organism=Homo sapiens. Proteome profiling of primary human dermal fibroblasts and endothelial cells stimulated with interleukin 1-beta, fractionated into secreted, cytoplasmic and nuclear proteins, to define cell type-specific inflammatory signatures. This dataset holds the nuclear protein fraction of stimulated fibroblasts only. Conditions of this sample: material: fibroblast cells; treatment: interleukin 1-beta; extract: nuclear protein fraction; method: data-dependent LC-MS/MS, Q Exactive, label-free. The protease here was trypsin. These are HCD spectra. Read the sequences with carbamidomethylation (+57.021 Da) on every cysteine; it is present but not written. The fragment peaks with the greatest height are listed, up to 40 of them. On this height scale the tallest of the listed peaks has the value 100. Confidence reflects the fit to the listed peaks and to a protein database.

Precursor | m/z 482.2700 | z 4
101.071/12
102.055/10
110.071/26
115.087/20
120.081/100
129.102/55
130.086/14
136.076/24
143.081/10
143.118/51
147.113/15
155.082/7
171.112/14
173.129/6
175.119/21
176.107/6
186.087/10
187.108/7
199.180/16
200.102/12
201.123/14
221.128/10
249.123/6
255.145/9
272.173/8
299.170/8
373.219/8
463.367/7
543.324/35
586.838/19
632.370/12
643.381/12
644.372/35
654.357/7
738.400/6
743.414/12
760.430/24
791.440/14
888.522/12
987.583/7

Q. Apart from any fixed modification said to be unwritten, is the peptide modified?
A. No reportable modification.

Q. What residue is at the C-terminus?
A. Lysine (K).

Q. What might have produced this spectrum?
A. AAGLQAEIGQVKQELSRK (prob. 90%)

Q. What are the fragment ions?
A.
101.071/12 [immonium Q]
102.055/10 [immonium E]
110.071/26 [?]
115.087/20 [a2]
120.081/100 [?]
129.102/55 [y1-H2O]
130.086/14 [y1-NH3]
136.076/24 [?]
143.081/10 [b2]
143.118/51 [?]
147.113/15 [y1]
155.082/7 [?]
171.112/14 [?]
173.129/6 [?]
175.119/21 [?]
176.107/6 [?]
186.087/10 [?]
187.108/7 [?]
199.180/16 [?]
200.102/12 [b3]
201.123/14 [?]
221.128/10 [?]
249.123/6 [?]
255.145/9 [?]
272.173/8 [?]
299.170/8 [int GLQ]
373.219/8 [y3-NH3]
463.367/7 [?]
543.324/35 [?]
586.838/19 [y10++]
632.370/12 [y5]
643.381/12 [y11++]
644.372/35 [?]
654.357/7 [?]
738.400/6 [?]
743.414/12 [y13++]
760.430/24 [y6]
791.440/14 [?]
888.522/12 [y7]
987.583/7 [y8]